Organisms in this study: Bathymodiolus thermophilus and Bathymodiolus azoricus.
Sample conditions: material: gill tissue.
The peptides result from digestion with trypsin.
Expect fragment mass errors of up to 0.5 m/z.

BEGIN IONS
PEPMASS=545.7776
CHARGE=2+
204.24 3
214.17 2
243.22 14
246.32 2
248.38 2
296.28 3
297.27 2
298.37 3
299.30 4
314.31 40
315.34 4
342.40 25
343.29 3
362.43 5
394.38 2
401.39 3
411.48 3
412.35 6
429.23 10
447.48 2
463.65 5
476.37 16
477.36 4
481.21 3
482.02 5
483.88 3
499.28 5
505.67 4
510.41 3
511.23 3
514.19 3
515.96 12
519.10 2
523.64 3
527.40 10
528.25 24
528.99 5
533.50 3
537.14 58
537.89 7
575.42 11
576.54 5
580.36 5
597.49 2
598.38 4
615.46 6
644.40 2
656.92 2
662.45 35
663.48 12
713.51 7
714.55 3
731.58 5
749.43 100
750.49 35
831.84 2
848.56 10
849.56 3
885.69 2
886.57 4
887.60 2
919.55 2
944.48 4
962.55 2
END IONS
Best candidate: AGNVSSVNNTK [near certain]
PTMs: none; Share of listed intensity explained: 71%; Cleavages seen: 9 of 10; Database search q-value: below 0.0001; Order not shown by the fragments: A1-G2
Explained peaks:
  248.38 y2
  362.43 y3
  476.37 y4
  575.42 y5
  662.45 y6
  749.43 y7
  848.56 y8
  962.55 y9
  243.22 b3
  342.40 b4
  429.23 b5
  615.46 b7
  944.48 b10
  644.40 y6-H2O
  412.35 b5-NH3
  499.28 b6-NH3
  597.49 b7-H2O
  598.38 b7-NH3
  314.31 a4
  537.14 precursor-H2O²⁺
  477.36 y4 13C
  576.54 y5 13C
  663.48 y6 13C
  750.49 y7 13C
  849.56 y8 13C